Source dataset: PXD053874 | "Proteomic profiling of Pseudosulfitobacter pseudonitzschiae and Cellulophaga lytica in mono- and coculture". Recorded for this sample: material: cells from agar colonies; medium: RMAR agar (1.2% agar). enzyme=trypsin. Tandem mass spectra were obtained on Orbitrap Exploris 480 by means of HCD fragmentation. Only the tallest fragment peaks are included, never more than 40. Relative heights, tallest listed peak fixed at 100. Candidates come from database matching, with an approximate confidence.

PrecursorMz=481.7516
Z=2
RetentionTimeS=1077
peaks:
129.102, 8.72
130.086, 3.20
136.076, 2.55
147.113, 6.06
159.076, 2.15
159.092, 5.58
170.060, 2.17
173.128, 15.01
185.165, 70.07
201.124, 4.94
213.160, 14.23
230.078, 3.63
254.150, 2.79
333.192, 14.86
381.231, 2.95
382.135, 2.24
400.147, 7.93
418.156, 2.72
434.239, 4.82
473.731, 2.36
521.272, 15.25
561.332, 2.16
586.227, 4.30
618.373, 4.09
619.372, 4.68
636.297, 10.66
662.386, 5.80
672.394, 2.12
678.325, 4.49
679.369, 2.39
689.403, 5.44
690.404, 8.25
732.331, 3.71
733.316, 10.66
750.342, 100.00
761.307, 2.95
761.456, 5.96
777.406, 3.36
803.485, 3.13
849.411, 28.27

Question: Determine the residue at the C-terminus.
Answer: It is lysine (K).

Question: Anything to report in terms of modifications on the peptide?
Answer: The answer is no.

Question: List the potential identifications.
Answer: LVNDSTWK
How sure: 99%

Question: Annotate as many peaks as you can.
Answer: y1-H2O (129.102), y1-NH3 (130.086), y1 (147.113), imm(W) (159.092), a2 (185.165), b2 (213.160), ND internal (230.078), y2 (333.192), NDST internal (418.156), y3 (434.239), y4 (521.272), y5 (636.297), y6-H2O (732.331), y6-NH3 (733.316), y6 (750.342), y7 (849.411)